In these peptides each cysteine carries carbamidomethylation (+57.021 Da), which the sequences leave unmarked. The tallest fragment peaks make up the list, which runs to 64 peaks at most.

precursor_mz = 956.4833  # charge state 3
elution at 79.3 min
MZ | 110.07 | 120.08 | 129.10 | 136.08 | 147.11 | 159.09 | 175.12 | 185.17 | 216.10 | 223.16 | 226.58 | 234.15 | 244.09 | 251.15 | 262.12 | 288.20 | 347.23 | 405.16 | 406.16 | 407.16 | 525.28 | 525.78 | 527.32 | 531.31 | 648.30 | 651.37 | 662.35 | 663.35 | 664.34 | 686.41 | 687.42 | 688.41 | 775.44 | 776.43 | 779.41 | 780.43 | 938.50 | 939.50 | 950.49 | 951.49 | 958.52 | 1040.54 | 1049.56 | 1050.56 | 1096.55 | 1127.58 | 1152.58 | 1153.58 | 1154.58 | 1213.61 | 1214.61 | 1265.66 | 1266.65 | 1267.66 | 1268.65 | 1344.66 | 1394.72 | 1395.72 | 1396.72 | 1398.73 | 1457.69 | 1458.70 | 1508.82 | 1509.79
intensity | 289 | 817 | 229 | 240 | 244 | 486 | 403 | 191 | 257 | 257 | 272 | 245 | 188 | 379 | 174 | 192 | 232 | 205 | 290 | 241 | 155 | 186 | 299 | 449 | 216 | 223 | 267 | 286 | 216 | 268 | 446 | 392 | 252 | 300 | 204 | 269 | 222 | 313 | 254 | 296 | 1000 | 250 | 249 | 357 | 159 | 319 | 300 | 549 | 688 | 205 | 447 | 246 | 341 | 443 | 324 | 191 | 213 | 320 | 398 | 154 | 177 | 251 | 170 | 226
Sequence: HITLWQGNVSQFNESSTYLMGWLR
Estimated probability: 90%
PTMs: none | Precursor mass error: +14.6 ppm | Cleavages seen: 12 of 23 | Stretches of unproven order: H1-I2, T3-W5, G7-N8, S10-E14, S15-T17, G21-W22
What each peak is: 120.08 -> imm. F, 159.09 -> imm. W, 531.31 -> y4+, 175.12 -> y1+, 251.15 -> b2+, 951.49 -> b8+ isotope, 110.07 -> imm. H, 662.35 -> y5+, 223.16 -> a2+, 950.49 -> b8+, 775.44 -> y6+, 1049.56 -> b9+, 136.08 -> imm. Y, 651.37 -> b5+, 938.50 -> y7+, 1213.61 -> y10+, 779.41 -> b6+, 288.20 -> y2+, 525.78 -> b9++ isotope, 525.28 -> b9++

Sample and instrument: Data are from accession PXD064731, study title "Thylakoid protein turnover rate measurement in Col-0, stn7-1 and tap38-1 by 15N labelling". Species: Arabidopsis thaliana. Conditions of this sample: strain: Col-0; genotype: wild type; treatment: 15N metabolic labelling. The proteins underwent trypsin digestion. The measurements used Orbitrap Exploris 240 as the mass spectrometer and HCD for fragmentation.